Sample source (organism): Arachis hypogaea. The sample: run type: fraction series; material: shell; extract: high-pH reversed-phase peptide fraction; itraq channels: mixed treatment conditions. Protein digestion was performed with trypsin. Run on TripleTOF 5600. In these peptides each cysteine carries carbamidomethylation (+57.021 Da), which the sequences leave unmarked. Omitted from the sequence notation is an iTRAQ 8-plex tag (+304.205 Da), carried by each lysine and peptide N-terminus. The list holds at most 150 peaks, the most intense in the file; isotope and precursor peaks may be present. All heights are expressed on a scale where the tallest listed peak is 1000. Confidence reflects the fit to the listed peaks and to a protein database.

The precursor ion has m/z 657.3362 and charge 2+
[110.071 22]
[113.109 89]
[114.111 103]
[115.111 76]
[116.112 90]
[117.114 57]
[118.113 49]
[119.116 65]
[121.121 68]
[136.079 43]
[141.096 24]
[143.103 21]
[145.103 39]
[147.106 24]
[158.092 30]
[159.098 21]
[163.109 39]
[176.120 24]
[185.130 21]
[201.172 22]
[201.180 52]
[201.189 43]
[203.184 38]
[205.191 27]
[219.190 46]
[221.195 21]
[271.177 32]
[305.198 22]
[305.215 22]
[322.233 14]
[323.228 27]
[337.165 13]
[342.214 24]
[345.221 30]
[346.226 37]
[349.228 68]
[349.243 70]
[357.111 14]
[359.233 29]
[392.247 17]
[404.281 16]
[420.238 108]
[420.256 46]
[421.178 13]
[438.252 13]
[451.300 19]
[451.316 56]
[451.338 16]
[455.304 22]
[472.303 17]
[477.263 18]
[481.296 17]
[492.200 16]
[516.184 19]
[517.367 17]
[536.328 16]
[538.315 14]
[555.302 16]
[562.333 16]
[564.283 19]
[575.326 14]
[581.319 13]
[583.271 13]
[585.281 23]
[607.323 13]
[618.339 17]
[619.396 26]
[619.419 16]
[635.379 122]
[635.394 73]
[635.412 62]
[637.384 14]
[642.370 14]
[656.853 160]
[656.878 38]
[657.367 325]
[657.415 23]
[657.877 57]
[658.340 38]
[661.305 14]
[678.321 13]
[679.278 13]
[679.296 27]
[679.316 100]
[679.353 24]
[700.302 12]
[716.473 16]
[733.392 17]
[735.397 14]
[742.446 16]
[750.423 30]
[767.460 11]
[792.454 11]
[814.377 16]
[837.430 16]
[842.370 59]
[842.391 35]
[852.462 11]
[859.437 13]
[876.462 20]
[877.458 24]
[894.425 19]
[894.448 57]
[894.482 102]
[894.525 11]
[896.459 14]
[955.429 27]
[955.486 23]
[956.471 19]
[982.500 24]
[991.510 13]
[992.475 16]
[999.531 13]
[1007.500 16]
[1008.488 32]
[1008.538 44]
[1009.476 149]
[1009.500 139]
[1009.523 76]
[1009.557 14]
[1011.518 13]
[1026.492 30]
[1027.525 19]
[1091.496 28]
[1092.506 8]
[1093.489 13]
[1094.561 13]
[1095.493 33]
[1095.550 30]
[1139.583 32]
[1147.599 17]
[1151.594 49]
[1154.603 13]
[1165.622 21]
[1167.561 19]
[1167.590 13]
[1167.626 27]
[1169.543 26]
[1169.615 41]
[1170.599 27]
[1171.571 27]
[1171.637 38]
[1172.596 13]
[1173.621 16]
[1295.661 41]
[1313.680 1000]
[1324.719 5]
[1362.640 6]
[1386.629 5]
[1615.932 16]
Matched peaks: 359.233 [y3], 635.394 [y5], 750.423 [y6], 837.430 [y7], 894.482 [y8], 420.238 [b1], 477.263 [b2], 564.283 [b3], 679.316 [b4], 842.391 [b5], 955.486 [b6], 1026.492 [b7], 1139.583 [b8], 158.092 [y1-NH3], 271.177 [y2-NH3], 342.214 [y3-NH3], 455.304 [y4-NH3], 733.392 [y6-NH3], 876.462 [y8-H2O], 877.458 [y8-NH3], 661.305 [b4-H2O], 1008.488 [b7-H2O], 392.247 [a1], 113.109 [tag reporter], 114.111 [tag reporter], 115.111 [tag reporter], 116.112 [tag reporter], 117.114 [tag reporter], 118.113 [tag reporter], 119.116 [tag reporter], 121.121 [tag reporter]
Peptide call: DGSDYIALR - secure
Explained intensity: 24%; Backbone bonds with an ion: 8 of 8; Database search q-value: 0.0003; Measured neutral mass: 1312.658 Da; Order not shown by the fragments: none